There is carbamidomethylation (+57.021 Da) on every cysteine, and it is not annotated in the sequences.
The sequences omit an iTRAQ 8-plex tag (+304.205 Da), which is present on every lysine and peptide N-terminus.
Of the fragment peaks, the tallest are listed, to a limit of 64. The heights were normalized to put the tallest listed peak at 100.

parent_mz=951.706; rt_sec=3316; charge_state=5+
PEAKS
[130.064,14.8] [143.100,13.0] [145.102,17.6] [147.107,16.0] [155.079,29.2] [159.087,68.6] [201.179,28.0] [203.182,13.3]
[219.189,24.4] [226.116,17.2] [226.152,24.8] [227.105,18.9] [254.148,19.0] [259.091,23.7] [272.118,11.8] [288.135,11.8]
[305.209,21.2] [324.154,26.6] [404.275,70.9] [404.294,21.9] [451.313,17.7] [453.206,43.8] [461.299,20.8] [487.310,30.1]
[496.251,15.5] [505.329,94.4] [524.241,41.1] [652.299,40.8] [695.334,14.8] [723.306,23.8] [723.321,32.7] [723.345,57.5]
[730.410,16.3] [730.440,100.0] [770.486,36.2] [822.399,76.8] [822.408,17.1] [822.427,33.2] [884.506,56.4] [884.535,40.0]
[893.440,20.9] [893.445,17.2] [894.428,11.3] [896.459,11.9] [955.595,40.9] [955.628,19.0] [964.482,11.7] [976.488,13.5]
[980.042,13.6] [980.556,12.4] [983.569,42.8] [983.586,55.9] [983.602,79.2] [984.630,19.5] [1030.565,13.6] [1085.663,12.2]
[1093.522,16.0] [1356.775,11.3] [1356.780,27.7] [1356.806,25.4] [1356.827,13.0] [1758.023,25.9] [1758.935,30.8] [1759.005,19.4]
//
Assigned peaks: 451.313 [y1], 770.486 [y3], 1356.780 [y9], 1758.935 [y12], 980.042 [y14 2+], 1030.565 [y15 2+], 404.275 [b1], 505.329 [b2], 730.440 [b4], 884.506 [b6], 983.586 [b7], 487.310 [b2-H2O], 955.595 [a7], 254.148 [internal-PGV], 324.154 [internal-PPE]
Proposed sequence: VTPQPGVPPEEAGAAVAAESSTGTWTTVWTDGLTSLDRYK (prob. 90%)
Mods: only the fixed ones
Chemical formula: C197[13C]14H329N53[15N]2O69
Monoisotopic mass: 4753.4337 Da
Share of listed intensity explained: 34%
Cleavages seen: 11 of 39
Measured neutral mass: 4753.494 Da

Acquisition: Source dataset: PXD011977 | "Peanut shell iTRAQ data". organism=Arachis hypogaea. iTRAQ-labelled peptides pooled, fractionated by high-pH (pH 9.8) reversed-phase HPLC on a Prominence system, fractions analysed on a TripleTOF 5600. Experimental condition: run type: fraction series; material: shell; extract: high-pH reversed-phase peptide fraction; itraq channels: mixed treatment conditions. Enzyme used for proteolysis: trypsin. Instrument of acquisition: TripleTOF 5600.